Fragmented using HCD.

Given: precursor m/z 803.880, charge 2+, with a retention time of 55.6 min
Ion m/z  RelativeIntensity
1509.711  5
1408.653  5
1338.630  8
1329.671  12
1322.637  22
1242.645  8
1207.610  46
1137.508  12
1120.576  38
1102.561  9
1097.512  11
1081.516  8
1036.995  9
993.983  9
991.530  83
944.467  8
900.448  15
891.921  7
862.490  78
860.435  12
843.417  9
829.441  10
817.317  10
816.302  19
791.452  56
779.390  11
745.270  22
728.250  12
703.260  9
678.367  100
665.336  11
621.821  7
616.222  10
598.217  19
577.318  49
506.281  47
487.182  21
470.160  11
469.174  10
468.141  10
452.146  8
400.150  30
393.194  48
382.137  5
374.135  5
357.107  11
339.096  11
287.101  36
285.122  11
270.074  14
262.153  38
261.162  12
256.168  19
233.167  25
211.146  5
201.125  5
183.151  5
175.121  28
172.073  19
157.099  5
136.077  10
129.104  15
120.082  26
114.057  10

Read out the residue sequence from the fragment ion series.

The 2+ precursor ion, m/z 803.880, has neutral mass 1605.745 Da.

Reading the y ions from the C-terminus, with water plus a proton (19.018) as the start:
y1 175.121: +156.103 = R
y2 262.153: +87.032 = S
y3 393.194: +131.041 = M
y4 506.281: +113.087 = L/I
y5 577.318: +71.037 = A
y6 678.367: +101.049 = T
y7 791.452: +113.085 = L/I
y8 862.490: +71.038 = A
y9 991.530: +129.040 = E
y10 1120.576: +129.046 = E
y11 1207.610: +87.034 = S
y12 1322.637: +115.027 = D
Interval from the last y ion to the full peptide (MH+): 284.12 = perhaps F + H (order unknown)

b-ion ladder, read starting at the N-terminus, from a single proton (1.007):
b1 114.057: +113.050 = A with the terminal +42.01
b3 285.122: +171.065 = perhaps G + N (order unknown)
b4 400.150: +115.028 = D
b5 487.182: +87.032 = S
b6 616.222: +129.040 = E
b7 745.270: +129.048 = E
b8 816.302: +71.032 = A

That gives [Acetyl]-A[gap 171.065]DSEEALTALMSR; these steps do not settle the rest. I and L are not distinguished.

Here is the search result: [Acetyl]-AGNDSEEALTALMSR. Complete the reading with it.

Gap 171.065 -> GN (171.064)
Its calculated mass is 1605.730 Da, and the precursor gives 1605.745.

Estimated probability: 99%
Marked peaks: 114.06 [b1], 172.07 [int GN], 175.12 [y1], 262.15 [y2], 285.12 [b3], 287.10 [int GND], 374.14 [int GNDS], 382.14 [b4-H2O], 393.19 [y3], 400.15 [b4], 469.17 [b5-H2O], 470.16 [b5-NH3], 487.18 [b5], 506.28 [y4], 577.32 [y5], 598.22 [b6-H2O], 616.22 [b6], 678.37 [y6], 728.25 [b7-NH3], 745.27 [b7], 791.45 [y7], 816.30 [b8], 862.49 [y8], 991.53 [y9], 1102.56 [y10-H2O], 1120.58 [y10], 1207.61 [y11], 1322.64 [y12]